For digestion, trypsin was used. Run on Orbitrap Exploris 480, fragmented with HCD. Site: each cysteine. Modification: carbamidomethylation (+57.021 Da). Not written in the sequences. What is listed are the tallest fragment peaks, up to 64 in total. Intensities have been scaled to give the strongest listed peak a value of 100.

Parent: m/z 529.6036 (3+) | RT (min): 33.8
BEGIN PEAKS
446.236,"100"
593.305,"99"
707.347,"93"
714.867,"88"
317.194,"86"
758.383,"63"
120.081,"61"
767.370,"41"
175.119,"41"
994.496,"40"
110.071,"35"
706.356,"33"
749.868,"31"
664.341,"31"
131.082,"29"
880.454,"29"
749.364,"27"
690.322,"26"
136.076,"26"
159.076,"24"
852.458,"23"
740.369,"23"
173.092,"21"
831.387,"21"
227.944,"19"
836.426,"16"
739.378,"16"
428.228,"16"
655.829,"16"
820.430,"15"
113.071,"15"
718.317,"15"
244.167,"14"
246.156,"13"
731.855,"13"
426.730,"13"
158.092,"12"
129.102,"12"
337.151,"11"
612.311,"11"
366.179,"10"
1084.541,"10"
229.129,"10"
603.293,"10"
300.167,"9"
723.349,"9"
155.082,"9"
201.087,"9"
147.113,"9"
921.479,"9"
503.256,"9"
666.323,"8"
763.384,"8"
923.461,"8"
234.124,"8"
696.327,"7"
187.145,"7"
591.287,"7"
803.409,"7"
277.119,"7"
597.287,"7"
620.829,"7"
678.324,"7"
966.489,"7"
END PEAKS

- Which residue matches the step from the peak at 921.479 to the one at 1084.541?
  The residue mass of tyrosine (Y) is 163.063, which matches the gap of 163.062.

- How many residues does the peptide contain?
  14 amino acid residues.

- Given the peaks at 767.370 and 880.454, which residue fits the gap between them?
  That is a gap of 113.084, so it matches leucine or isoleucine (L/I) (residue mass 113.084).

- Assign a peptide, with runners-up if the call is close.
  ASTSRYTLNFEAAR
Match probability: 0.99

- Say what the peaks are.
  120.081 Imm-F | 131.082 a2 | 136.076 Imm-Y | 158.092 y1-NH3 | 159.076 b2 | 173.092 int EA-CO | 175.119 y1 | 201.087 int EA | 229.129 y2-NH3 | 246.156 y2 | 277.119 int FE | 300.167 y3-NH3 | 317.194 y3 | 428.228 y4-H2O | 446.236 y4 | 503.256 b5 | 593.305 y5 | 612.311 y10-NH3 2+ | 620.829 y10 2+ | 655.829 y11-NH3 2+ | 664.341 y11 2+ | 666.323 b6 | 690.322 y6-NH3 | 706.356 y12-NH3 2+ | 707.347 y6 | 714.867 y12 2+ | 739.378 a7 | 749.364 b7-H2O | 749.868 y13-NH3 2+ | 758.383 y13 2+ | 767.370 b7 | 803.409 y7-NH3 | 820.430 y7 | 852.458 a8 | 880.454 b8 | 921.479 y8 | 994.496 b9 | 1084.541 y9

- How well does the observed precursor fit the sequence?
  Error in ppm: +2.6 (calculated m/z 529.6022).